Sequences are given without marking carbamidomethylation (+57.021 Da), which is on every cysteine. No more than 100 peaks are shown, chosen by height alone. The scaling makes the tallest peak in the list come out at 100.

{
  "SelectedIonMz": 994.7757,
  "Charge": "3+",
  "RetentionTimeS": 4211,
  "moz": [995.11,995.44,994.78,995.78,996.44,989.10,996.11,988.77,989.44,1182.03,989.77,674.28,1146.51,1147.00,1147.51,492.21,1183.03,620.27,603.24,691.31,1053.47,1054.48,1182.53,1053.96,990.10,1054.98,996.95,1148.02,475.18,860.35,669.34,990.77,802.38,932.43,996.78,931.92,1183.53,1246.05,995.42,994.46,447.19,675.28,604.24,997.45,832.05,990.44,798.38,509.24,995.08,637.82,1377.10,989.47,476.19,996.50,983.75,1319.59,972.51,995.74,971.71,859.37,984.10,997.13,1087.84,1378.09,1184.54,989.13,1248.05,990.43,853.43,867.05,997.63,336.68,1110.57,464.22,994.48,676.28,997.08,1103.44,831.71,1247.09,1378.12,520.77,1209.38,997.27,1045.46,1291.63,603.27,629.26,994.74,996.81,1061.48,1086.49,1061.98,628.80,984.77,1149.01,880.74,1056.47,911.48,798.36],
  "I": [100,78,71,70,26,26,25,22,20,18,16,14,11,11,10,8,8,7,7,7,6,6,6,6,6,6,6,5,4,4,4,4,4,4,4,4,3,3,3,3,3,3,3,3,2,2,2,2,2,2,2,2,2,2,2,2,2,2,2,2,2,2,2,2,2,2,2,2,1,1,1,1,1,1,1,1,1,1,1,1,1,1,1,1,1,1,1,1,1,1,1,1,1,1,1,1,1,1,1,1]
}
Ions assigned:
464.22  a4
475.18  b4-NH3
476.19  b4-NH3 isotope
492.21  b4
603.24  b5-NH3
604.24  b5-NH3 isotope
620.27  b5
628.80  y10-NH3++
669.34  y5
674.28  b6-NH3
675.28  b6-NH3 isotope
676.28  b6-NH3 2nd isotope
691.31  b6
798.38  y6
802.38  y13++
859.37  b7-H2O
860.35  b7-NH3
911.48  y7
931.92  y15++
932.43  y15++ isotope
988.77  p-H2O+++
989.10  p-H2O+++ isotope
989.44  p-H2O+++ 2nd isotope
989.77  p-H2O+++ 3rd isotope
994.78  p+++
995.11  p+++ isotope
995.44  p+++ 2nd isotope
995.78  p+++ 3rd isotope
1053.47  y17++
1103.44  b9-NH3
1110.57  y9
1146.51  y18++
1182.03  y19++
1182.53  y19++ isotope
1183.03  y19++ 2nd isotope
1183.53  y19++ 3rd isotope
1246.05  y20++
1319.59  y21++
1377.10  y22++
Peptide candidates:
  QTDFQAWNECVENSYAQLEHQQTR [confident]
Mods: only the fixed ones
Explained intensity: 74%
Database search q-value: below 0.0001
Measured neutral mass: 2981.305 Da

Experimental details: The biological material was derived from Adineta vaga. Sample details: material: whole animal soluble protein extract. Cleavage enzyme: trypsin. Data were collected on timsTOF Pro.